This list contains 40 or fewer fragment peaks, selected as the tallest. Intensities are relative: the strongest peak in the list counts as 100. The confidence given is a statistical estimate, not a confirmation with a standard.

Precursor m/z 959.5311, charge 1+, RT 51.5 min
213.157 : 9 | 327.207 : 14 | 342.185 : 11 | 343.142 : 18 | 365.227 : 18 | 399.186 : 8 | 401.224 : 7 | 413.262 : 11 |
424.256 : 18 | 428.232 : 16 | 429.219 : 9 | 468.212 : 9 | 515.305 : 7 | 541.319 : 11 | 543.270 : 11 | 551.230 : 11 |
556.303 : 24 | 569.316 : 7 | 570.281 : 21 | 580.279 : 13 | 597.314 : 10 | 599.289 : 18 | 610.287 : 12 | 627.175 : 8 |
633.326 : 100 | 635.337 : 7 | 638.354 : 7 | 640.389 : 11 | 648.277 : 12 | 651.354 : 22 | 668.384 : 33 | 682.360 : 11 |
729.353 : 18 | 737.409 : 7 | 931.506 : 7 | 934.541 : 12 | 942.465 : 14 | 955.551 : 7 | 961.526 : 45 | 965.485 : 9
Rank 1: VLNPMISSV
P(correct): 99%
Also possible: none
Modifications: none; Formula: C42H74N10O13S; Calculated mass: 958.5158 Da; Share of listed intensity explained: 43%; From protein: Protein NOXP20 (FAM114A1, Q8IWE2); Protein positions: 519-527; Residues the ladder does not order: V1-L2, M5-I6, S7-V9
Peak labels: 213.157 = b2; 327.207 = b3; 342.185 = int PMI; 343.142 = int NPM; 424.256 = b4; 429.219 = int PMIS; 633.326 = y6; 640.389 = a6; 651.354 = b6-NH3; 668.384 = b6; 729.353 = y7-H2O; 737.409 = b7-H2O

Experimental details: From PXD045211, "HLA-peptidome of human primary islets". Sample: Homo sapiens. Recorded for this sample: material: pancreatic islets; clinical group: non-diabetic donor; treatment: none (untreated); extract: HLA class I-bound peptides (W6/32 immunoprecipitation). The spectra come from peptides that were not subjected to protease digestion. The instrument was timsTOF SCP.